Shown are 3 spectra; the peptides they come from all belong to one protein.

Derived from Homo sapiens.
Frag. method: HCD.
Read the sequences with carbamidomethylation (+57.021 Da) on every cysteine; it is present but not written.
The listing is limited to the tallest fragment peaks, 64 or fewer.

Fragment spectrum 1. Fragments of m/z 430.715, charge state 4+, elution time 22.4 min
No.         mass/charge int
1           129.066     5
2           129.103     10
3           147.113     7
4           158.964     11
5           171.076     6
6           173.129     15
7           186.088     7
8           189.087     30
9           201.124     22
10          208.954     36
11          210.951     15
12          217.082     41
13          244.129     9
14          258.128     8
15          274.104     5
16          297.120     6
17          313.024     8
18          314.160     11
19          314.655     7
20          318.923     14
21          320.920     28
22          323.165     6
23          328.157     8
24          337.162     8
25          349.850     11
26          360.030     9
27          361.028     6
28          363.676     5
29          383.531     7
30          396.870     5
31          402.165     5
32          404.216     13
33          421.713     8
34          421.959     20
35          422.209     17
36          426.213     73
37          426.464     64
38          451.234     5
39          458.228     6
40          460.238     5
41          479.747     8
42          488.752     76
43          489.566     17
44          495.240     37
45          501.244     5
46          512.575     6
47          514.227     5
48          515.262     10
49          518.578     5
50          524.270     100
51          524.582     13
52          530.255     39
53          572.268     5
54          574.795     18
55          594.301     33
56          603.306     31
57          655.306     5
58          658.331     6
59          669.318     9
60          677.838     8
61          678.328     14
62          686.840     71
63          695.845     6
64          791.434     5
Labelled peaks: 147.113 is y1 | 460.238 is y7++ | 488.752 is y8++ | 524.270 is y9++ | 349.850 is y9+++ | 574.795 is y10++ | 383.531 is y10+++ | 603.306 is y11++ | 695.845 is y13++ | 201.124 is b2 | 572.268 is b6 | 129.103 is y1-H2O | 451.234 is y7-H2O++ | 479.747 is y8-H2O++ | 515.262 is y9-H2O++ | 594.301 is y11-H2O++ | 658.331 is y12-H2O++ | 686.840 is y13-H2O++ | 655.306 is b7-H2O | 173.129 is a2 | 426.213 is parent-H2O++++ | 426.464 is parent-NH3++++ | 129.066 is internal AG | 186.088 is internal GQ | 189.087 is internal SE-CO | 217.082 is internal SE | 274.104 is internal SEG | 402.165 is internal SEGQ
Putative IDs:
1. ISEGQGTAGEEEEKKK (99%)

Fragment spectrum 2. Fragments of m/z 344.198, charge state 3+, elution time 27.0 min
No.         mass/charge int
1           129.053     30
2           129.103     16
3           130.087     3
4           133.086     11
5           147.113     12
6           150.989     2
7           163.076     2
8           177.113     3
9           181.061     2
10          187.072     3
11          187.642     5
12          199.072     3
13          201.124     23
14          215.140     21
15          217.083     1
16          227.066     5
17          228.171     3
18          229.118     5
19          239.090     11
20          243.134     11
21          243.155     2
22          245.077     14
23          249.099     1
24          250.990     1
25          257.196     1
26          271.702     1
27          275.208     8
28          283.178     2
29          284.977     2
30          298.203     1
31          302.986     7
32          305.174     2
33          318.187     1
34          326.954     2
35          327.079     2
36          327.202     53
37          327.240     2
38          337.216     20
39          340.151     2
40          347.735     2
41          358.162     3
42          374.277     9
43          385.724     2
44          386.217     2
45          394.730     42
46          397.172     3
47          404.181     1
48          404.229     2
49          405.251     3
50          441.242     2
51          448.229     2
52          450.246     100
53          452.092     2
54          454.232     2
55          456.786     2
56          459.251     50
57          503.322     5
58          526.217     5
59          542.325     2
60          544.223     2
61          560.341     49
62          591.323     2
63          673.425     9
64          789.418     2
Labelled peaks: 147.113 is y1 | 275.208 is y2 | 374.277 is y3 | 187.642 is y3++ | 503.322 is y4 | 560.341 is y5 | 673.425 is y6 | 337.216 is y6++ | 394.730 is y7++ | 459.251 is y8++ | 243.134 is b2 | 358.162 is b3 | 129.103 is y1-H2O | 130.087 is y1-NH3 | 257.196 is y2-H2O | 243.155 is y4-H2O++ | 542.325 is y5-H2O | 385.724 is y7-H2O++ | 386.217 is y7-NH3++ | 450.246 is y8-H2O++ | 340.151 is b3-H2O | 215.140 is a2 | 187.072 is internal GE | 201.124 is internal DL-CO | 217.083 is internal ED-CO | 227.066 is internal ED-H2O | 228.171 is internal VK | 229.118 is internal DL | 245.077 is internal ED
Putative IDs:
1. IEDLGEVKK (99%)

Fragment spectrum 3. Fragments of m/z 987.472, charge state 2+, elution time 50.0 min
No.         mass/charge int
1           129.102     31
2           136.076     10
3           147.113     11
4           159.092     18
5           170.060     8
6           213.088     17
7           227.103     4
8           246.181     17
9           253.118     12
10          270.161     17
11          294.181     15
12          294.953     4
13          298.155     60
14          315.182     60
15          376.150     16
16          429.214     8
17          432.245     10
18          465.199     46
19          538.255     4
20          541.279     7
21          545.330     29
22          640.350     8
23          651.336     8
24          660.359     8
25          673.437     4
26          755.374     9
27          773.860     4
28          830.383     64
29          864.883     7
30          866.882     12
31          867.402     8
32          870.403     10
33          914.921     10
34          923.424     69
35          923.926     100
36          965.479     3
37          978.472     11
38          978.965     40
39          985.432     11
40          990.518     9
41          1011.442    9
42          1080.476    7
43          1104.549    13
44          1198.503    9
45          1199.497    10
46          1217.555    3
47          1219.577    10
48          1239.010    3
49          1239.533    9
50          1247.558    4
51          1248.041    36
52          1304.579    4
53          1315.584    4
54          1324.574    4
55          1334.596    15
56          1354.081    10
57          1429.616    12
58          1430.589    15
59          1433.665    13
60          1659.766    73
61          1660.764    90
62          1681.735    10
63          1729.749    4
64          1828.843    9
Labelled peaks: 147.113 is y1 | 246.181 is y2 | 432.245 is y4 | 545.330 is y5 | 660.359 is y6 | 1104.549 is y10 | 1219.577 is y11 | 1334.596 is y12 | 1433.665 is y13 | 1659.766 is y15 | 830.383 is y15++ | 923.424 is y16++ | 315.182 is b2 | 541.279 is b4 | 640.350 is b5 | 755.374 is b6 | 870.403 is b7 | 985.432 is b8 | 1429.616 is b12 | 864.883 is b15++ | 129.102 is y1-H2O | 914.921 is y16-NH3++ | 298.155 is b2-NH3 | 978.472 is parent-H2O++ | 978.965 is parent-NH3++ | 227.103 is internal PE | 159.092 is W immonium | 923.926 is y16++ isotope | 1660.764 is y15 isotope
Putative IDs:
1. KWPEVDDDSIEDLGEVK (99%)

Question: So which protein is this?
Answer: Density-regulated protein (DENR, O43583).

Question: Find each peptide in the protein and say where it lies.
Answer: ISEGQGTAGEEEEKKK (80-95), KWPEVDDDSIEDLGEVK (181-197), IEDLGEVKK (190-198).

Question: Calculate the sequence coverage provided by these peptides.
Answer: Covered residues: 34/198 (17%).